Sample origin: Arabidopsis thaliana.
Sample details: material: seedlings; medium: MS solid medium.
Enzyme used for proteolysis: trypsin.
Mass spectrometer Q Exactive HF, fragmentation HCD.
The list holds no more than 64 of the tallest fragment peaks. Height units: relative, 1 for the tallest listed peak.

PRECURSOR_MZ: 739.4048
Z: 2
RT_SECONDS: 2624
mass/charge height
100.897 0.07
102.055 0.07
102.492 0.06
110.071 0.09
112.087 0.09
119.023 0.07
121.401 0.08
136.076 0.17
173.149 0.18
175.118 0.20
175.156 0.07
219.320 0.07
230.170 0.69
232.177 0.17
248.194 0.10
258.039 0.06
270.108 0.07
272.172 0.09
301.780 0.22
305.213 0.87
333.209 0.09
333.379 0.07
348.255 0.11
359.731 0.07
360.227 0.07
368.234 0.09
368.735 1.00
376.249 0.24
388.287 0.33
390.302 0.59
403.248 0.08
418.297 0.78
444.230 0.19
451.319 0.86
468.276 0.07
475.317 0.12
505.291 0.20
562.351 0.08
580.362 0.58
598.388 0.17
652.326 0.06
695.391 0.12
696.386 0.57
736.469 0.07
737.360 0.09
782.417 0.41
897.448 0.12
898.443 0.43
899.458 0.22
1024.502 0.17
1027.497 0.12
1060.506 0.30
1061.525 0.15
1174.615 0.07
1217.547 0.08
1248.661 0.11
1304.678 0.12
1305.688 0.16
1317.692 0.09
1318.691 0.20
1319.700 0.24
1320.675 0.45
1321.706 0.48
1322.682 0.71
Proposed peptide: [TMTpro]-IYDSDEK[TMTpro], 99%
Elemental formula: C53[13C]14H106N10[15N]4O22; Precursor error: -0.5 ppm; Explained intensity: 41%; Cleavages seen: 6 of 6; Observed mass: 1476.795 Da; Order not fixed by the main ion series: none
Interpreted peaks: 102.06: imm. E, 136.08: imm. Y, 305.21: cleaved tag, 390.30: a1, 418.30: b1, 451.32: y1, 562.35: y2-H2O, 580.36: y2, 695.39: y3, 696.39: b3, 782.42: y4, 897.45: y5, 898.44: b5, 1027.50: b6, 1060.51: y6